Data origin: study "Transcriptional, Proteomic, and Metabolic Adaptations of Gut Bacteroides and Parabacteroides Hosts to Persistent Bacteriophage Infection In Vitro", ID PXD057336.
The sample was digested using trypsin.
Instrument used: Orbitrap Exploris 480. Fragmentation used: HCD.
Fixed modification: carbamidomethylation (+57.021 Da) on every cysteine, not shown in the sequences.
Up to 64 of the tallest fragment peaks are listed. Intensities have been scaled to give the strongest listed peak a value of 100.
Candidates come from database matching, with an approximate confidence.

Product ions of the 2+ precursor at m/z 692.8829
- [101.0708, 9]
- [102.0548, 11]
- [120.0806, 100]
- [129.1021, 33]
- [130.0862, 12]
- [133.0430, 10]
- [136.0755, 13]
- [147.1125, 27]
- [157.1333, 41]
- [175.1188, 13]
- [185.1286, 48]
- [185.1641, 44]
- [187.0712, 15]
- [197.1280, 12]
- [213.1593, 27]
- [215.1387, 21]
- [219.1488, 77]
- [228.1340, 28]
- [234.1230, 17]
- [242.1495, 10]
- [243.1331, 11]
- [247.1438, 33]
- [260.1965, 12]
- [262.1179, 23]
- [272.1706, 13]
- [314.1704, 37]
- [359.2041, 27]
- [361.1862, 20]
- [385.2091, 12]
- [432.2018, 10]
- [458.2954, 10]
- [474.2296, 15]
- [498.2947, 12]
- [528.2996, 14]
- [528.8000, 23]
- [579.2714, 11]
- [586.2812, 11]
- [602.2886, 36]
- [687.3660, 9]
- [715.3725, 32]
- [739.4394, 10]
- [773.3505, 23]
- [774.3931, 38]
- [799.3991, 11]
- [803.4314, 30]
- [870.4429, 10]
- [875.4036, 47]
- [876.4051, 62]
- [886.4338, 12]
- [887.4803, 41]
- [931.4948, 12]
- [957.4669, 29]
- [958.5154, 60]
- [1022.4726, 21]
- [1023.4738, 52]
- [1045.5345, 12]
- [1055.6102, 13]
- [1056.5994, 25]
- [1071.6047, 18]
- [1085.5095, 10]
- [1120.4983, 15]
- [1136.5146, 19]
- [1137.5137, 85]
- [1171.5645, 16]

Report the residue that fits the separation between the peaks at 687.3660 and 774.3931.
The peaks are 87.0271 apart, matching serine (S) with residue mass 87.0320.

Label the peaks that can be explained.
ion	m/z
y1 +K	147.11
y2 +I	260.20
y4 +PT	458.30
y6 +DN	687.37
y7 +S	774.39
y8 +L	887.48
y9 +A	958.52
y10 +I	1071.60
b2 +AL	185.13
b3 +E	314.17
b5 +IA	498.29
y1-H2O	129.10
y1-NH3	130.09
a2	157.13
E immonium	102.05

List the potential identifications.
ALEIALSDNPTIK, 0.90
Further peaks fit a co-eluting peptide: VFNFCIQDSPR/2 at m/z 691.83, with y1 175.12, b2 247.14, y2 272.17, y3 359.20, b3 361.19, y4 474.23, y5 602.29, y6 715.37, y7 875.40, y8 1022.47, y9 1136.51